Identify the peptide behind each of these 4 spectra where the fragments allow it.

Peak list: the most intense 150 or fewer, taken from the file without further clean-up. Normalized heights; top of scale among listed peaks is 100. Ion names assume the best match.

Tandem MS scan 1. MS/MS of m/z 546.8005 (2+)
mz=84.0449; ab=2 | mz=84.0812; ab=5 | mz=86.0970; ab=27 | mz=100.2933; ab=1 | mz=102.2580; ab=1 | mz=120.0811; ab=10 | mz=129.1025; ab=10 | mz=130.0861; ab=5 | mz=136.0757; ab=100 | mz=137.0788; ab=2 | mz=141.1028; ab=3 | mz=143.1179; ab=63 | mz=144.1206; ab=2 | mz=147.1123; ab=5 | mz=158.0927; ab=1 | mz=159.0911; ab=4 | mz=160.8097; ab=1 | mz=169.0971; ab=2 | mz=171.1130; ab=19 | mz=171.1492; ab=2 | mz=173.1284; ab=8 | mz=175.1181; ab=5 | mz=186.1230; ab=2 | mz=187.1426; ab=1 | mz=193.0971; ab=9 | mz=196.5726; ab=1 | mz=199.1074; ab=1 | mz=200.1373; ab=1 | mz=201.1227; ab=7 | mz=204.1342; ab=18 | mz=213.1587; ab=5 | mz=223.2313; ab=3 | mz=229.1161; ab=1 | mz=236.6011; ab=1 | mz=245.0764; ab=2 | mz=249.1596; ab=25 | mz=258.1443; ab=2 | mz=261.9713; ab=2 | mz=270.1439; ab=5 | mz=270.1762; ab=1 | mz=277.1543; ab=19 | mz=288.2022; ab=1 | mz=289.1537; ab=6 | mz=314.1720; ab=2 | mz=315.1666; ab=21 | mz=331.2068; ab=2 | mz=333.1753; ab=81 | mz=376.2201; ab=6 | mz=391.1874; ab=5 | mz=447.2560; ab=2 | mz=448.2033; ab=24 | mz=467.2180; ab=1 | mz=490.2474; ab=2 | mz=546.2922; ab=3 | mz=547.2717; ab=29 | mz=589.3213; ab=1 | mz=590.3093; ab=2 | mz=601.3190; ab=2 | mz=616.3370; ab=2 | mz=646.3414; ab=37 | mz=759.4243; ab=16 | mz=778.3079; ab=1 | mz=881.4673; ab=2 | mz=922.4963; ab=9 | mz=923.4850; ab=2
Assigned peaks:
m/z 147.1123: y1
m/z 333.1753: y2
m/z 448.2033: y3
m/z 646.3414: y5
m/z 759.4243: y6
m/z 922.4963: y7
m/z 171.1130: b2
m/z 447.2560: b4
m/z 129.1025: y1-H2O
m/z 130.0861: y1-NH3
m/z 315.1666: y2-H2O
m/z 143.1179: a2
m/z 213.1587: int. LV
m/z 249.1596: int. IY-CO
m/z 277.1543: int. IY
m/z 314.1720: int. VVD
m/z 376.2201: int. YLV
m/z 84.0812: imm. K-NH3
m/z 86.0970: imm. L/I
m/z 136.0757: imm. Y
m/z 137.0788: imm. Y 13C
m/z 144.1206: a2 13C
Ranked matches: {"GIYLVVDE[Carbamidomethyl]K": "75%"}
Measured neutral mass: 1091.586 Da

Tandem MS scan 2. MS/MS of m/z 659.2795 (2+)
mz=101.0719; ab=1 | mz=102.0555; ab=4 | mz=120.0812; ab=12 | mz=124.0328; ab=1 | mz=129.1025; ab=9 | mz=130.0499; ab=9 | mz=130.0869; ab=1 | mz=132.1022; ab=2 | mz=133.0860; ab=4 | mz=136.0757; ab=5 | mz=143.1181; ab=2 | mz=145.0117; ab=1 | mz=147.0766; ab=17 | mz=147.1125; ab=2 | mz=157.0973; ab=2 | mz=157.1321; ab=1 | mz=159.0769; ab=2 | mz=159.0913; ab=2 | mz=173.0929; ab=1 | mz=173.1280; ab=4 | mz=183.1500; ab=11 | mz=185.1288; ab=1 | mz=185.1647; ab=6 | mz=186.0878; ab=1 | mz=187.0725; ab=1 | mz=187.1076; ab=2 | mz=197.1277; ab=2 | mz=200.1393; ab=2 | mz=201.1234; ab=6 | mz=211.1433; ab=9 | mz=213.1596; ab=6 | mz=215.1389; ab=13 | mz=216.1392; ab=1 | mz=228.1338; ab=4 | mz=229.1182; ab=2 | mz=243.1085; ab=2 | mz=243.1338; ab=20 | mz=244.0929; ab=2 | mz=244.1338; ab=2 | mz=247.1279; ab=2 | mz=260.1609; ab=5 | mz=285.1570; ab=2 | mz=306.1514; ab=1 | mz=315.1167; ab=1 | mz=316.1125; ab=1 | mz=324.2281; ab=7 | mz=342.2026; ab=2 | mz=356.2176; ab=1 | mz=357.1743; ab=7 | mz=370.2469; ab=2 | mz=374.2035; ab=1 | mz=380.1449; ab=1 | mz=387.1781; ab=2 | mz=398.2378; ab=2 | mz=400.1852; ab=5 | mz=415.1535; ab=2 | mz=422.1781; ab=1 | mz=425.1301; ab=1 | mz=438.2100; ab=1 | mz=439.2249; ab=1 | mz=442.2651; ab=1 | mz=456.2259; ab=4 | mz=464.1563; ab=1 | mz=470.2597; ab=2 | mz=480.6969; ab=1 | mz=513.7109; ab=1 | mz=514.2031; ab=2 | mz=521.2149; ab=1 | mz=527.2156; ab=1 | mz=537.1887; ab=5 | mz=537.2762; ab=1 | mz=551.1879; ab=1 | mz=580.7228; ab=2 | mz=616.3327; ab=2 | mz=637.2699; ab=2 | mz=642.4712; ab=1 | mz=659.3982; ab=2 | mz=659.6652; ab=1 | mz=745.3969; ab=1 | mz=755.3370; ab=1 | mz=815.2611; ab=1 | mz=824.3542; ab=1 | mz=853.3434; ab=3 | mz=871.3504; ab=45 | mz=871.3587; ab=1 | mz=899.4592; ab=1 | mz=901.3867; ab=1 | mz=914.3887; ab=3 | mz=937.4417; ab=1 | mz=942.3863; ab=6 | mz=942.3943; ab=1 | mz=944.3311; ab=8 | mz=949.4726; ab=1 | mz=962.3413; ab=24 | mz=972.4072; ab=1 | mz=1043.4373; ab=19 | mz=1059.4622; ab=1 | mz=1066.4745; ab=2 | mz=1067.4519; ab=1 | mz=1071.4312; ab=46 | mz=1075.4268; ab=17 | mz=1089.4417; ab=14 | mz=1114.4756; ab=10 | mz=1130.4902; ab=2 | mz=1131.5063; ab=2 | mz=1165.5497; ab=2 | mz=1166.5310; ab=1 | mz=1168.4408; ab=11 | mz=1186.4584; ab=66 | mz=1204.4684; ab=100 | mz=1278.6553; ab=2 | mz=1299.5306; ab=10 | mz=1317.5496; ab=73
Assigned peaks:
m/z 132.1022: y1
m/z 247.1279: y2
m/z 962.3413: y9
m/z 1075.4268: y10
m/z 1204.4684: y11
m/z 243.1338: b2
m/z 356.2176: b3
m/z 871.3504: b8
m/z 942.3863: b9
m/z 1071.4312: b10
m/z 1186.4584: b11
m/z 229.1182: y2-H2O
m/z 944.3311: y9-H2O
m/z 853.3434: b8-H2O
m/z 1168.4408: b11-H2O
m/z 215.1389: a2
m/z 914.3887: a9
m/z 1043.4373: a10
m/z 1317.5496: p
m/z 159.0769: int. GT
m/z 316.1125: int. AED
m/z 102.0555: imm. E
m/z 120.0812: imm. F
Ranked matches: {"LELFGTGDAEDL + a calcium ion in place of two protons (+37.947 Da) (site open)": "90%"}
Measured neutral mass: 1316.544 Da

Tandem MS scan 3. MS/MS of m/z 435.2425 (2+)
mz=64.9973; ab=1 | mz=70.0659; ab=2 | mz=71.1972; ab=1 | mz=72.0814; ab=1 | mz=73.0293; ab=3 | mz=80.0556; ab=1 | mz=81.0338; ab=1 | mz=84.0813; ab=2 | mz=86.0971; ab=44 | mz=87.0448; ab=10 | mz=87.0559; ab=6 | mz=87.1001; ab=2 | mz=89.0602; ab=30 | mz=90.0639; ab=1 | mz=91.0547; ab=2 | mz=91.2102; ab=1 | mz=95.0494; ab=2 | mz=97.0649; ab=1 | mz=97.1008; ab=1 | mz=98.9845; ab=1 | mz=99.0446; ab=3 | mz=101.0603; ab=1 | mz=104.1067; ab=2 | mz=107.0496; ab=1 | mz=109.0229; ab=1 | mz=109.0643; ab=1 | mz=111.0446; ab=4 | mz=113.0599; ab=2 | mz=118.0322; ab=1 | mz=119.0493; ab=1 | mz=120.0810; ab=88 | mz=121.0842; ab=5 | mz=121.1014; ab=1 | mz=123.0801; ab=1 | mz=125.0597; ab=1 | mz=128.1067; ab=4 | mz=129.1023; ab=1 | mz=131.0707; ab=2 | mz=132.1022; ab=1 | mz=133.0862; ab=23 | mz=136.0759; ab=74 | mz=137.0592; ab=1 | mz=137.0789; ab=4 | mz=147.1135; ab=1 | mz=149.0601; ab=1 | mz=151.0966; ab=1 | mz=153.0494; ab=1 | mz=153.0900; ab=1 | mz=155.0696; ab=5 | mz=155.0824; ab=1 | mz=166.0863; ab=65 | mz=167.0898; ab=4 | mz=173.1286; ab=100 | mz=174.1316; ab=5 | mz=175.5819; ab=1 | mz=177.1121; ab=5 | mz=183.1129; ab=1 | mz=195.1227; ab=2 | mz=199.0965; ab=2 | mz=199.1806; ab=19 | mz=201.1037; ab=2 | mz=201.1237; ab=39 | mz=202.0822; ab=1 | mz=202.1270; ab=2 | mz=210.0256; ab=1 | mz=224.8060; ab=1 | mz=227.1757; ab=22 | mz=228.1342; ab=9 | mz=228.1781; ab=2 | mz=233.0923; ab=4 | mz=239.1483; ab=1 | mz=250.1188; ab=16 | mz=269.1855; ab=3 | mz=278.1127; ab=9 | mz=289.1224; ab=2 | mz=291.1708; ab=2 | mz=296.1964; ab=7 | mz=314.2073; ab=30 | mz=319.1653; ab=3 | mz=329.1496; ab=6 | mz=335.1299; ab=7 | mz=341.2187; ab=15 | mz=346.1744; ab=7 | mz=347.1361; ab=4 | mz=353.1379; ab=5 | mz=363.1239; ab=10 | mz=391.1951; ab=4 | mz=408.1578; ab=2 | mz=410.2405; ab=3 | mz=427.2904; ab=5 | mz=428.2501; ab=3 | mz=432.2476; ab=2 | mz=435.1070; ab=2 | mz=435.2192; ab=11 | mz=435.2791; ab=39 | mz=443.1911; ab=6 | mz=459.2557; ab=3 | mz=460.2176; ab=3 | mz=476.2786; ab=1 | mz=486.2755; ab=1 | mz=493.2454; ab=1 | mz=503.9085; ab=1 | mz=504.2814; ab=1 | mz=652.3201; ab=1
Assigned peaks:
m/z 166.0863: y1
m/z 329.1496: y2
m/z 443.1911: y3
m/z 201.1237: b2
m/z 314.2073: b3
m/z 427.2904: b4
m/z 183.1129: b2-H2O
m/z 296.1964: b3-H2O
m/z 173.1286: a2
m/z 199.1806: int. IL-CO
m/z 227.1757: int. IL
m/z 228.1342: int. LN
m/z 250.1188: int. NY-CO
m/z 278.1127: int. NY
m/z 341.2187: int. LLN
m/z 391.1951: int. LNY
m/z 504.2814: int. LLNY
m/z 86.0971: imm. L/I
m/z 87.0559: imm. N
m/z 120.0810: imm. F
m/z 136.0759: imm. Y
m/z 87.1001: imm. L/I 13C
m/z 121.0842: imm. F 13C
m/z 137.0789: imm. Y 13C
m/z 167.0898: y1 13C
m/z 174.1316: a2 13C
m/z 202.1270: b2 13C
m/z 228.1781: int. IL 13C
Ranked matches: {"SILLNYF": "90%"}
Error: +1.1 ppm; From protein: 40S ribosomal protein S12 (BJF96_g9969, A0A2J8D1Z1); Measured neutral mass: 868.470 Da

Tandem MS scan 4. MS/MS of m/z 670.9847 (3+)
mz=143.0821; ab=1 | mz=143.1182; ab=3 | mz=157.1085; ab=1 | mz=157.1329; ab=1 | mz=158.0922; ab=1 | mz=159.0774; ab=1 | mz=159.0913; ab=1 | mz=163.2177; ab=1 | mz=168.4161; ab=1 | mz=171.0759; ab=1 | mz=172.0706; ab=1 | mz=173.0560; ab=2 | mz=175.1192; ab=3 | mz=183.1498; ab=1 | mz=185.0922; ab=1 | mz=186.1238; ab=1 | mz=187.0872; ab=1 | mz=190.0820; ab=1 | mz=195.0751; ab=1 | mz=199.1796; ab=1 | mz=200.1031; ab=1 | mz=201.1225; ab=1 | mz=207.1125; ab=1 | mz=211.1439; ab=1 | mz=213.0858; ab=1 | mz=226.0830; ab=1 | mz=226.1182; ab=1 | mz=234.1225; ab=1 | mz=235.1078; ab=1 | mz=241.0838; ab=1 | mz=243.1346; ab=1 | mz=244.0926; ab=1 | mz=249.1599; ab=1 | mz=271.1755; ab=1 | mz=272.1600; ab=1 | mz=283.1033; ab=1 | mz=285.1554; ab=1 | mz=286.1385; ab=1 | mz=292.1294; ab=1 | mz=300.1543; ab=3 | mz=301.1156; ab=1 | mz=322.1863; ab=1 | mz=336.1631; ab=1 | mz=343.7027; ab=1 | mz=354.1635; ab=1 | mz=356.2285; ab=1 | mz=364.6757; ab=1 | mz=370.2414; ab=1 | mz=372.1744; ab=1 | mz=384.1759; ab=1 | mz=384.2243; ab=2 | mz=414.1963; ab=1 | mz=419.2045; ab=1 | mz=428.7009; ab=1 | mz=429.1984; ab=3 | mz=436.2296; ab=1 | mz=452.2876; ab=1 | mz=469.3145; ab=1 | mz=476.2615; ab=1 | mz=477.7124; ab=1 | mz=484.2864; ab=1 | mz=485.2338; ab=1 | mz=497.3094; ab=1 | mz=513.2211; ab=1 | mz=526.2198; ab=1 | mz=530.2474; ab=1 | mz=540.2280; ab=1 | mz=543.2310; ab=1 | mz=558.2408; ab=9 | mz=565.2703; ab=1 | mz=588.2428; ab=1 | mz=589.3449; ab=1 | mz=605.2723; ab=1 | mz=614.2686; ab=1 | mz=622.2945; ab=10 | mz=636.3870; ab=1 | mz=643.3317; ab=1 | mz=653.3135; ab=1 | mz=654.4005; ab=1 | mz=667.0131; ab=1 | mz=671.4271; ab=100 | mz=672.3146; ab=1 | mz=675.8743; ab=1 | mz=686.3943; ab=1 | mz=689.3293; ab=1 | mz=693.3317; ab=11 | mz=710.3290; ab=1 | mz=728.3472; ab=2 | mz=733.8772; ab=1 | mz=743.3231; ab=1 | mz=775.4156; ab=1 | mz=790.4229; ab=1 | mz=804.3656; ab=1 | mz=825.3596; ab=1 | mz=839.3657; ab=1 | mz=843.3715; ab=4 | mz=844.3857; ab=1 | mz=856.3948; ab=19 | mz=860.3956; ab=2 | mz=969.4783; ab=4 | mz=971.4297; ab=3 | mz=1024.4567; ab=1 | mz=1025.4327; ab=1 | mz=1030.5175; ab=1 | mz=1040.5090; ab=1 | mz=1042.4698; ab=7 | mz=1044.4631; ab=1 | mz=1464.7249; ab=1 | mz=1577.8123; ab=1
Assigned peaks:
m/z 175.1192: y1
m/z 322.1863: y2
m/z 436.2296: y3
m/z 565.2703: y4
m/z 622.2945: y5
m/z 693.3317: y6
m/z 856.3948: y7
m/z 428.7009: y7^2
m/z 969.4783: y8
m/z 1040.5090: y9
m/z 300.1543: b2
m/z 429.1984: b3
m/z 558.2408: b4
m/z 728.3472: b6
m/z 843.3715: b7
m/z 971.4297: b8
m/z 1042.4698: b9
m/z 157.1085: y1-H2O
m/z 158.0922: y1-NH3
m/z 419.2045: y3-NH3
m/z 605.2723: y5-NH3
m/z 839.3657: y7-NH3
m/z 540.2280: b4-H2O
m/z 653.3135: b5-H2O
m/z 710.3290: b6-H2O
m/z 825.3596: b7-H2O
m/z 1024.4567: b9-H2O
m/z 1025.4327: b9-NH3
m/z 143.1182: a1
m/z 272.1600: a2
m/z 530.2474: a4
m/z 173.0560: int. GD
m/z 200.1031: int. QA
m/z 207.1125: int. YA-CO
m/z 235.1078: int. YA
m/z 243.1346: int. EL
m/z 244.0926: int. DQ
m/z 286.1385: int. LGD
m/z 292.1294: int. YAG
m/z 301.1156: int. GDQ
m/z 354.1635: int. EEL-H2O
m/z 372.1744: int. EEL
m/z 414.1963: int. LGDQ
Ranked matches: {"[Carbamidomethyl]-IEEELGDQAIYAGENFR": "70%"}
Measured neutral mass: 2009.932 Da

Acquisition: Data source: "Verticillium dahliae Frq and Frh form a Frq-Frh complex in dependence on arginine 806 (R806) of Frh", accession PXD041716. Species: Verticillium dahliae JR2. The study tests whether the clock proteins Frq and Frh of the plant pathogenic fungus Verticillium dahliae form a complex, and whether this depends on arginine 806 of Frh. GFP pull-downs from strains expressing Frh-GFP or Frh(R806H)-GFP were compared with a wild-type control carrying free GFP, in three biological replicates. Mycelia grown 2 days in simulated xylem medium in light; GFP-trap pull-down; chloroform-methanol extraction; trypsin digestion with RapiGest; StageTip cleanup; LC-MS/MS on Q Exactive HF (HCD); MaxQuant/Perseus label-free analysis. The proteins underwent trypsin digestion. Measured on Q Exactive HF. Charge deconvolution was applied to those fragments whose charge was readable.